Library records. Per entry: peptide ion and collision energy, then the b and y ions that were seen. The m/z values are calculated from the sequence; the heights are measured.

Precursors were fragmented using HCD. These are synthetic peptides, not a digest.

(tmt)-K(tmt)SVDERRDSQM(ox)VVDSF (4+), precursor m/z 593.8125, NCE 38
166.09(370) <y1>
253.12(170) <y2>
294.22(20) <b1++>
337.73(20) <b2++>
368.15(20) <y3>
387.27(20) <b3++>
443.94(30) <b7+++>
444.78(999) <b4++>
482.28(60) <b8+++>
509.30(30) <b5++>
511.29(60) <b9+++>
553.98(120) <b10+++>
602.99(140) <b11+++>
636.01(40) <b12+++>
669.03(30) <b13+++>
707.38(90) <b14+++>
736.39(20) <b15+++>
742.84(30) <y12++>
888.56(140) <b4>

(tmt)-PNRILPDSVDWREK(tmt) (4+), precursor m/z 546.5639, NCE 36
299.19(40) <b3++>
355.73(10) <b4++>
376.28(50) <y1>
412.27(30) <b5++>
424.25(999) <y4++>
505.32(50) <y2>
518.31(140) <b7++>
561.83(40) <b8++>
574.82(60) <y7++>
597.37(20) <b3>
611.36(20) <b9++>
632.33(10) <y8++>
668.87(480) <b10++>
680.86(70) <y9++>
823.54(10) <b5>

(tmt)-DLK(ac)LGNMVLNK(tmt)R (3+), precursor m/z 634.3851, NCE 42
175.12(809) <y1>
314.70(230) <b3++>
345.20(519) <b1>
371.24(110) <b4++>
380.26(100) <y4++>
399.75(80) <b5++>
456.77(60) <b6++>
458.28(310) <b2>
522.29(140) <b7++>
580.84(170) <y8++>
628.39(999) <b3>
637.38(120) <y9++>
646.42(90) <y3>
722.44(140) <y10++>
741.47(270) <b4>
759.50(190) <y4>
778.98(240) <y11++>
798.49(220) <b5>
858.57(90) <y5>
912.54(440) <b6>
989.61(80) <y6>
1043.58(160) <b7>
1142.64(60) <b8>
1160.68(200) <y8>
1273.76(150) <y9>

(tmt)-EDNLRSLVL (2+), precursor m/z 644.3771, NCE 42
132.10(140) <y1>
231.17(300) <y2>
359.21(390) <b1>
429.24(769) <b5++>
472.75(380) <b6++>
474.24(999) <b2>
529.30(360) <b7++>
578.83(260) <b8++>
587.39(130) <y5>
588.28(849) <b3>
700.47(70) <y6>
814.51(739) <y7>
929.54(240) <y8>

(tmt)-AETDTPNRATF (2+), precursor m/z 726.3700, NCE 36
166.09(40) <y1>
267.13(60) <y2>
301.21(130) <b1>
430.25(160) <b2>
494.27(40) <y4>
531.30(70) <b3>
557.79(140) <b8++>
593.31(40) <b9++>
608.32(20) <y5>
643.83(50) <b10++>
646.32(999) <b4>
705.37(180) <y6>
747.37(460) <b5>
806.42(789) <y7>
844.42(10) <b6>
921.44(40) <y8>
958.47(100) <b7>
1022.49(130) <y9>
1151.53(100) <y10>

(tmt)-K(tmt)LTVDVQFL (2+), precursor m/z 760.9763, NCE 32
132.10(30) <y1>
279.17(90) <y2>
407.23(10) <y3>
450.82(60) <b4++>
508.33(829) <b5++>
557.87(310) <b6++>
587.43(30) <b1>
621.89(999) <b7++>
695.43(200) <b8++>
700.51(20) <b2>
801.56(20) <b3>
900.63(20) <b4>
1015.66(110) <b5>
1114.72(60) <b6>
1242.78(40) <b7>

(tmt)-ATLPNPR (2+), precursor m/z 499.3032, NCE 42
175.12(370) <y1>
272.17(320) <y2>
301.21(230) <b1>
402.26(599) <b2>
483.27(240) <y4>
515.34(999) <b3>
596.35(80) <y5>
612.39(40) <b4>
697.40(170) <y6>
726.43(280) <b5>

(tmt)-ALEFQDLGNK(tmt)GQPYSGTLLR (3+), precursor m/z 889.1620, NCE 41
175.12(719) <y1>
288.20(110) <y2>
301.21(959) <b1>
401.29(80) <y3>
414.29(509) <b2>
502.33(30) <y4>
543.33(999) <b3>
559.36(110) <y5>
646.39(160) <y6>
690.40(260) <b4>
724.92(60) <y11++>
781.95(20) <y12++>
787.95(60) <b10++>
809.45(60) <y7>
810.46(100) <y13++>
816.46(80) <b11++>
818.46(130) <b5>
867.00(260) <y14++>
880.49(210) <b12++>
906.50(539) <y8>
924.51(40) <y15++>
933.49(569) <b6>
988.54(20) <y16++>
1034.56(40) <y9>
1046.57(80) <b7>
1054.06(20) <b15++>
1062.08(30) <y17++>
1091.58(180) <y10>
1103.59(60) <b8>
1183.14(20) <y19++>
1189.64(20) <b18++>
1217.64(80) <b9>
1246.18(30) <b19++>
1619.91(30) <y13>

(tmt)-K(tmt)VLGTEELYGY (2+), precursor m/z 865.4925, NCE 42
182.08(120) <y1>
239.10(90) <y2>
402.17(20) <y3>
479.33(330) <b5++>
543.85(999) <b6++>
587.43(350) <b1>
608.37(879) <b7++>
664.91(60) <b8++>
686.50(150) <b2>
799.58(90) <b3>
856.60(70) <b4>
957.65(70) <b5>
1086.69(120) <b6>
1215.73(140) <b7>
1328.82(10) <b8>

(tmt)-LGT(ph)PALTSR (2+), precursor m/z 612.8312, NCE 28
175.12(60) <y1>
262.15(30) <y2>
343.25(60) <b1>
363.20(70) <y3>
400.28(20) <b2>
476.28(50) <y4>
581.29(150) <b3>
644.37(999) <y6>
749.38(30) <b5>
862.46(30) <b6>
882.41(10) <y8>

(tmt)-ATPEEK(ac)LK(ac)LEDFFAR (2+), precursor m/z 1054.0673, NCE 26
175.12(220) <y1>
246.16(60) <y2>
301.21(430) <b1>
402.26(999) <b2>
540.29(839) <y4>
605.85(70) <b8++>
628.35(140) <b4>
655.32(160) <y5>
757.39(160) <b5>
784.36(80) <y6>
853.44(130) <y13++>
897.45(150) <y7>
903.97(60) <y14++>
927.50(170) <b6>
1040.58(190) <b7>
1067.55(150) <y8>
1180.64(100) <y9>
1210.69(140) <b8>
1323.77(90) <b9>
1350.74(130) <y10>
1452.81(80) <b10>
1567.84(180) <b11>
1705.88(260) <y13>

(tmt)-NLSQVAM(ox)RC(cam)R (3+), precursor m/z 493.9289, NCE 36
175.12(281) <y1>
246.13(141) <y3++>
335.15(155) <y2>
344.21(366) <b1>
457.30(563) <b2>
491.25(28) <y3>
512.24(14) <y8++>
544.33(591) <b3>
568.79(28) <y9++>
573.32(28) <b8++>
653.33(56) <b9++>
672.39(999) <b4>
709.32(28) <y5>
771.46(183) <b5>
842.49(70) <b6>

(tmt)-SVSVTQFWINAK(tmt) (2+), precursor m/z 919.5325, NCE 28
317.20(410) <b1>
376.28(719) <y1>
416.27(689) <b2>
447.31(460) <y2>
503.30(500) <b3>
504.30(70) <y6++>
561.36(999) <y3>
602.37(819) <b4>
674.44(679) <y4>
703.42(509) <b5>
831.48(629) <b6>
860.52(949) <y5>
978.55(779) <b7>
1007.59(509) <y6>
1135.65(380) <y7>
1164.63(539) <b8>
1236.69(799) <y8>
1277.71(490) <b9>
1335.76(210) <y9>
1391.75(180) <b10>
1422.79(380) <y10>
1462.79(160) <b11>
1521.86(80) <y11>